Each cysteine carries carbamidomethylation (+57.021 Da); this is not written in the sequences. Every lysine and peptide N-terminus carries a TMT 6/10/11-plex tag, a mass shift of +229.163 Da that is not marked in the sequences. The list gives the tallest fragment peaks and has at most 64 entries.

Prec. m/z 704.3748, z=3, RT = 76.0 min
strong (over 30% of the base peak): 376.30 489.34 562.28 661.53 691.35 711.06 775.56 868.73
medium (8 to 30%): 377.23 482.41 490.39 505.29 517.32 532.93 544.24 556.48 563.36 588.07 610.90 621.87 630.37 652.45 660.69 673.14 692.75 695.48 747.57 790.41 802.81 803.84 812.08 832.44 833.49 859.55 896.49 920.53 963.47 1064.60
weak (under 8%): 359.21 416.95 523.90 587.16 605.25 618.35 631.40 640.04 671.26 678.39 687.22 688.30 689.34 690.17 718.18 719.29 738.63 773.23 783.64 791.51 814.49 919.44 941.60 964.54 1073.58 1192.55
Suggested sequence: STVIAMMTQEVEGEK, probability 0.99
PTMs: only the fixed ones
Formula: C84[13C]8H157N19[15N]2O30S2
Error: -1.4 ppm
Share of listed intensity explained: 71%
Backbone bonds with an ion: 11 of 14
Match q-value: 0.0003
Residues the ladder does not order: S1-V3, A5-M6
Peak identities: y1-NH3 = 359.21, y1 = 376.30, y1 13C = 377.23, b7^2+ = 482.41, a3 = 489.34, y2 = 505.29, b3 = 517.32, b8-H2O^2+ = 523.90, b8^2+ = 532.93, y3-H2O = 544.24, y3 = 562.28, y3 13C = 563.36, b4 = 630.37, b4 13C = 631.40, b10-H2O^2+ = 652.45, b10^2+ = 661.53, y4 = 691.35, b11^2+ = 711.06, b12^2+ = 775.56, y5 = 790.41, y5 13C = 791.51, b13^2+ = 803.84, b6-H2O = 814.49, b6 = 832.44, b6 13C = 833.49, b14-H2O^2+ = 859.55, b14^2+ = 868.73, y6 = 919.44, b7 = 963.47, b7 13C = 964.54, b8 = 1064.60, b9 = 1192.55

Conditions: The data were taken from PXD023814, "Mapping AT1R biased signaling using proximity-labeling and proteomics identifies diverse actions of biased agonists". Taxon: Homo sapiens. Doxycycline-induced AT1R-APEX cells, biotin-phenol/H2O2 labeling, TCA precipitation, streptavidin enrichment, LysC/trypsin on-bead digestion, SL-TMT labeling and pooling, Sep-Pak C18; Orbitrap Fusion / Fusion Lumos LC-MS/MS. Experimental condition: material: cells (streptavidin-enriched proximity-labeled proteins); genotype: doxycycline-inducible AT1R-APEX overexpression; extract: biotin-streptavidin enrichment; method: TMT multiplexed labeling, Orbitrap. The proteins underwent trypsin digestion. Frag. method: CID. Fragment masses are of low resolution, good to about 0.5 m/z.